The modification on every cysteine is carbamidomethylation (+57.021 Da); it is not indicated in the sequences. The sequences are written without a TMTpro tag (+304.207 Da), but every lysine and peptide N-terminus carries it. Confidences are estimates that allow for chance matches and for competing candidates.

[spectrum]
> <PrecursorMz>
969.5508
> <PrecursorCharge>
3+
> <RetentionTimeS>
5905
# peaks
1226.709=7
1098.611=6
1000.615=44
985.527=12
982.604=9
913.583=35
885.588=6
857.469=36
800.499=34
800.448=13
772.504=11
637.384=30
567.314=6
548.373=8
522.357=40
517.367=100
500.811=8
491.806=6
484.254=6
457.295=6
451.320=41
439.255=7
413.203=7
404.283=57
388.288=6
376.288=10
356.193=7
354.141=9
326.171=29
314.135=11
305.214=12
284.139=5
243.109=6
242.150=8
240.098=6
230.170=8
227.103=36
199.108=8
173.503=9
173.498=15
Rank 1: VLPWLSPEVLQQNLQGYDAK (confidence 0.99)
PTMs: only the fixed ones | Monoisotopic mass: 2905.6199 Da | Precursor mass error: +3.7 ppm | Matched intensity: 89% | Backbone bonds with an ion: 13 of 19 | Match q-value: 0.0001 | Protein's organism: Rattus norvegicus | Precursor neutral mass: 2905.631 Da
Marked peaks: 199.108 internal PE-CO | 227.103 internal PE | 242.150 internal LQ | 243.109 internal QN | 284.139 internal PW | 305.214 intact tag | 314.135 internal SPE | 326.171 internal PEV | 356.193 internal QNL | 376.288 a1 | 404.283 b1 | 413.203 internal SPEV | 439.255 internal PEVL | 451.320 y1 | 484.254 internal PWLS | 517.367 b2 | 522.357 y2 | 567.314 internal PEVLQ | 637.384 y3 | 772.504 a4 | 800.448 y4 | 800.499 b4 | 857.469 y5 | 885.588 a5 | 913.583 b5 | 982.604 b6-H2O | 985.527 y6 | 1000.615 b6 | 1098.611 y7 | 1226.709 b8

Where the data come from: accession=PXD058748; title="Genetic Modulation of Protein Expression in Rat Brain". The sample derives from Rattus norvegicus. Experimental condition: material: whole brain. Protease: trypsin. Fragment spectra were generated by HCD and measured on Orbitrap Fusion.